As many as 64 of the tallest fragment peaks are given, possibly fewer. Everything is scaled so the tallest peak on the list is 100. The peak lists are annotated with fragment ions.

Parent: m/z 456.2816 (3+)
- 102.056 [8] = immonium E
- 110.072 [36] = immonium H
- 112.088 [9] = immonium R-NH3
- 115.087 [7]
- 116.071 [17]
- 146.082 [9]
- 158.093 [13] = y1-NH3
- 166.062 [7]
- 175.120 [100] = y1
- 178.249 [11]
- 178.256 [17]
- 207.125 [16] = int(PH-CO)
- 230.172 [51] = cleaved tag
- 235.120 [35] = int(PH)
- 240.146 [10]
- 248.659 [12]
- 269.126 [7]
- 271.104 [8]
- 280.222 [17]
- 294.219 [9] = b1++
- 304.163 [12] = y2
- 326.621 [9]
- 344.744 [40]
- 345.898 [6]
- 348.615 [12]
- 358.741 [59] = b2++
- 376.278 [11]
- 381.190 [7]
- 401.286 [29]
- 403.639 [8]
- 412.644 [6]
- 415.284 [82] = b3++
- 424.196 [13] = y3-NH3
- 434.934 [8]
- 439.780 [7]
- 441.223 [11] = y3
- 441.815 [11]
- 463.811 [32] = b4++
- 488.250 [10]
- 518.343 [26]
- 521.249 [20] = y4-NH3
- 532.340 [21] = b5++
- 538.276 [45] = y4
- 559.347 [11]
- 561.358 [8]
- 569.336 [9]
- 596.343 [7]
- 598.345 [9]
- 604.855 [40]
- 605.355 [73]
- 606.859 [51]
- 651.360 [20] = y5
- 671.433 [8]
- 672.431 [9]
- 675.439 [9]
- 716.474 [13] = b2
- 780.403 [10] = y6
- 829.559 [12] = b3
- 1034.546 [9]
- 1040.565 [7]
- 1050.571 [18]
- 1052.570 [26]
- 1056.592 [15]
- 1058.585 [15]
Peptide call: [+229.1629]-K[+229.1629]ELPHER
ID confidence: 0.99
Modifications: a TMT 6/10/11-plex tag on the N-terminus and a TMT 6/10/11-plex tag on K1 | Formula: C55[13C]8H105N15[15N]2O16 | Backbone bonds with an ion: 6 of 6 | Taxon: Desulfitobacterium hafniense | Precursor neutral mass: 1365.823 Da

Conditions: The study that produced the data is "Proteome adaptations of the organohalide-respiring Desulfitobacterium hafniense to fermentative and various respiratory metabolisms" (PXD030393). Biological source: Desulfitobacterium hafniense DCB-2. Sample details: strain: DCB-2; material: cells; extract: OFF-Gel peptide fraction; fraction: 09. Proteolysis: trypsin. The peptide ions were fragmented by HCD; the mass spectrometer was Orbitrap Fusion Lumos.